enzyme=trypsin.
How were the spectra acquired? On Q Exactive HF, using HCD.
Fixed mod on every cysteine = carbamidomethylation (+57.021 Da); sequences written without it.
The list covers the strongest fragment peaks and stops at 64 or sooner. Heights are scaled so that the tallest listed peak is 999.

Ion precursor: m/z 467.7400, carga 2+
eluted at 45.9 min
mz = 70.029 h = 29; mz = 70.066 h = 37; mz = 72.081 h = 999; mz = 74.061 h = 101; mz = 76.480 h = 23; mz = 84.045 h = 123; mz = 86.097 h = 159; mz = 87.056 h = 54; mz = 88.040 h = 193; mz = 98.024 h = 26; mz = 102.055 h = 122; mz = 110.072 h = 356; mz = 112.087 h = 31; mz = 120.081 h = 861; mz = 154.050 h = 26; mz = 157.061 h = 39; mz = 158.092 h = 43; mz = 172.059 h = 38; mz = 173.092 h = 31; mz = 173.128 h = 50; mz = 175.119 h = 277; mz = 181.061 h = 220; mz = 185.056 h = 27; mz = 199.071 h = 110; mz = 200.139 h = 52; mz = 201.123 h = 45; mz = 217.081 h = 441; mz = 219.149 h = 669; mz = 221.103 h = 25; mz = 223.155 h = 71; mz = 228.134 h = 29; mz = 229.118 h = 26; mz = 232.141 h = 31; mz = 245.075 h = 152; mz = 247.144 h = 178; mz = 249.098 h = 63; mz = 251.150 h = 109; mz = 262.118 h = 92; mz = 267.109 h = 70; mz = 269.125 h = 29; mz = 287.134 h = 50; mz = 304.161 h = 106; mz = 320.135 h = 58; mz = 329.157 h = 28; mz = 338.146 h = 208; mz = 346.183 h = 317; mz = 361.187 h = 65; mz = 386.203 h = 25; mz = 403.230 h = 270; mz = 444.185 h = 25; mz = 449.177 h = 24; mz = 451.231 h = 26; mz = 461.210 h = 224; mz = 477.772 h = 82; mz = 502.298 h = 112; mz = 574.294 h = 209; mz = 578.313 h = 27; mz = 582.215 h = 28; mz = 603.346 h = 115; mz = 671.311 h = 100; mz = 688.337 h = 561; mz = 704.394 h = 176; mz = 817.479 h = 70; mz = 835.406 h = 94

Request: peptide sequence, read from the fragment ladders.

With m/z 467.7400 and charge 2+, the precursor has a neutral mass of 933.465 Da.

Start at 19.018 (water plus a proton) and follow the y series from the C-terminus:
y1 175.119: +156.101 = R
y2 232.141: +57.022 = G
y3 346.183: +114.042 = N
y4 461.210: +115.027 = D
y5 574.294: +113.084 = L/I
y6 688.337: +114.043 = N
y7 835.406: +147.069 = F
Going from the last y ion to the whole peptide (MH+): 99.07 = V

In the b series, reading runs from the N-terminus and begins at a proton (1.007):
b2 247.144: +246.137 = possibly F + V
b3 361.187: +114.043 = N

The peptide VFNLDNGR is the match, with a theoretical mass of 933.467 Da. Telling L from I takes more than these masses.

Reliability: 99%
Labelled peaks:
immonium V	72.081
immonium L/I	86.097
immonium N	87.056
immonium D	88.040
immonium R-NH3	112.087
immonium F	120.081
y1-NH3	158.092
y1	175.119
int. NL-CO	200.139
int. LD-CO	201.123
a2	219.149
int. NL	228.134
int. LD	229.118
y2	232.141
b2	247.144
int. FN	262.118
y3-NH3	329.157
y3	346.183
b3	361.187
y4-NH3	444.185
y4	461.210
y5	574.294
y6-NH3	671.311
y6	688.337
y7	835.406